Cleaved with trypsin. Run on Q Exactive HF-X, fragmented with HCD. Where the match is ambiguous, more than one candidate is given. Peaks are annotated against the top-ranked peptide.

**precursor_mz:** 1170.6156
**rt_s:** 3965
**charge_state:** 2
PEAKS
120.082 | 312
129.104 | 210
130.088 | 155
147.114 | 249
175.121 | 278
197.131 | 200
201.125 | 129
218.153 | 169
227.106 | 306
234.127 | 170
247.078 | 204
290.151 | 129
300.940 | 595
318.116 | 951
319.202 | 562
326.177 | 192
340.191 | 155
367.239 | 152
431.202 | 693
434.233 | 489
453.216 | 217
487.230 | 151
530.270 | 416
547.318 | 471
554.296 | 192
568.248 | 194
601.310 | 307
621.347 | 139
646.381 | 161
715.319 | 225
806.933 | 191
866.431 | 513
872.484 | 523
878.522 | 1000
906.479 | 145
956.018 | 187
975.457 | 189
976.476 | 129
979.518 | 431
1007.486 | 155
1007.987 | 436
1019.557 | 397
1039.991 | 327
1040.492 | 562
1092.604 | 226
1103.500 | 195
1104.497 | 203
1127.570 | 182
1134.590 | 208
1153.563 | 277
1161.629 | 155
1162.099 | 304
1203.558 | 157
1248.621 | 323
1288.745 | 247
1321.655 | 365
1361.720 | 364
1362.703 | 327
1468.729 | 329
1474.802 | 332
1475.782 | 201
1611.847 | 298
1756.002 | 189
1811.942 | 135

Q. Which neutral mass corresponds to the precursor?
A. 2339.217 Da, where the mass equals 2 times (m/z − 1.00728).

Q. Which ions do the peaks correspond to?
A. 147.114 -> y1+, 218.153 -> y2+, 319.202 -> y3+, 434.233 -> y4+, 547.318 -> y5+, 646.381 -> y6+, 872.484 -> y8+, 1019.557 -> y9+, 1134.590 -> y10+, 1248.621 -> y11+, 1361.720 -> y12+, 1474.802 -> y13+, 1611.847 -> y14+, 247.078 -> b2+, 318.116 -> b3+, 431.202 -> b4+, 530.270 -> b5+, 601.310 -> b6+, 866.431 -> b8+, 979.518 -> b9+, 1092.604 -> b10+, 129.104 -> y1-H2O+, 130.088 -> y1-NH3+, 201.125 -> y2-NH3+, 1162.099 -> p-NH3++, 227.106 -> internal-PE, 326.177 -> internal-PEV, 120.082 -> Imm-F

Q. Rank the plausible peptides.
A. DMAIVAQHLLNDFPEVLDTAK (confidence 99%)

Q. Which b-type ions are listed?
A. b2, b3, b4, b5, b6, b8, b9 and b10.

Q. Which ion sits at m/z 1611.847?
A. m/z 1611.847 is labelled y14+, which refers to the last 14 residues (HLLNDFPEVLDTAK), charge 1+.